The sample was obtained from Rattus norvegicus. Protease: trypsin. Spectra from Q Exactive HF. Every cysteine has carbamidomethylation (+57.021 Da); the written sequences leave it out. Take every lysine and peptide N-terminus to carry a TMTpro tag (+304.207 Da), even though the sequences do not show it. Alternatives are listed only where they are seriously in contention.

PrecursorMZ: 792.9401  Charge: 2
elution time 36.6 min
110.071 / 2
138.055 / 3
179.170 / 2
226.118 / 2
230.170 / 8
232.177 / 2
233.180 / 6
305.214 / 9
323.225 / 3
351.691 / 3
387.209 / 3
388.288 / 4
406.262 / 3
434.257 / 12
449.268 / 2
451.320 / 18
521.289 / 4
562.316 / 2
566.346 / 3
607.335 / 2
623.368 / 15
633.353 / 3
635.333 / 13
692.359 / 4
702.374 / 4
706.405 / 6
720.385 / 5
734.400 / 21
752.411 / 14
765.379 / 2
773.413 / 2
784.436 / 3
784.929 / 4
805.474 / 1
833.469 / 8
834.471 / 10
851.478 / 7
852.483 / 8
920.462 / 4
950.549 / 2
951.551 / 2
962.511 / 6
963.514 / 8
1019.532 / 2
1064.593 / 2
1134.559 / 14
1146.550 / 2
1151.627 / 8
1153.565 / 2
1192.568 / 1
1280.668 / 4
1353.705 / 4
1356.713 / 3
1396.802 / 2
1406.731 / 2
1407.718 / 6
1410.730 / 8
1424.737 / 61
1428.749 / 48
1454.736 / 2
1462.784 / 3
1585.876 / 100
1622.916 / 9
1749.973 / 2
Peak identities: y1 = 451.320, y2 = 566.346, y3 = 623.368, y4 = 752.411, y5 = 851.478, y6 = 950.549, y7 = 1064.593, y8 = 1151.627, b1 = 434.257, b2 = 521.289, b3 = 635.333, b4 = 734.400, b5 = 833.469, b6 = 962.511, b7 = 1019.532, b8 = 1134.559, a1 = 406.262, a3 = 607.335, a4 = 706.405, a5 = 805.474, whole tag = 305.214, y6 13C = 951.551
Putative peptide: ESNVVEGDK
Est. probability: 0.99
Mods: only the fixed ones
Formula: C55[13C]14H115N13[15N]4O24
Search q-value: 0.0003
Stretches of unproven order: none